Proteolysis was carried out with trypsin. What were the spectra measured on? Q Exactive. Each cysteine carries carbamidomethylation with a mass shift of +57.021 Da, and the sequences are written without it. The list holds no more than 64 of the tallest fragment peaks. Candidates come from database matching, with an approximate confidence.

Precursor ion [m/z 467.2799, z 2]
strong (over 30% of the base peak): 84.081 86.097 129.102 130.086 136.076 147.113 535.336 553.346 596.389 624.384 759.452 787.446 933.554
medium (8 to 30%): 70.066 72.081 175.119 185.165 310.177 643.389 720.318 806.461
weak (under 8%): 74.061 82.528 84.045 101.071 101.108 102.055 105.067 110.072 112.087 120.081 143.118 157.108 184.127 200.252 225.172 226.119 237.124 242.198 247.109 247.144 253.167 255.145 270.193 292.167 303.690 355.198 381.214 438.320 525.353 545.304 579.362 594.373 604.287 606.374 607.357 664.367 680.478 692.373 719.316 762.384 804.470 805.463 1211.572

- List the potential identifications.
  RIPVSAYK, very strong

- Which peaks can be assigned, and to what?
  * 147.113 = y1
* 310.177 = y2
* 381.214 = y3
* 664.367 = y6
* 270.193 = b2
* 553.346 = b5
* 624.384 = b6
* 787.446 = b7
* 129.102 = y1-H2O
* 130.086 = y1-NH3
* 292.167 = y2-H2O
* 253.167 = b2-NH3
* 535.336 = b5-H2O
* 606.374 = b6-H2O
* 607.357 = b6-NH3
* 303.690 = b6-H2O++
* 242.198 = a2
* 525.353 = a5
* 596.389 = a6
* 759.452 = a7
* 933.554 = precursor
* 355.198 = int PVSA
* 70.066 = immonium P
* 72.081 = immonium V
* 84.081 = immonium K-NH3
* 86.097 = immonium L/I
* 101.108 = immonium K
* 112.087 = immonium R-NH3
* 136.076 = immonium Y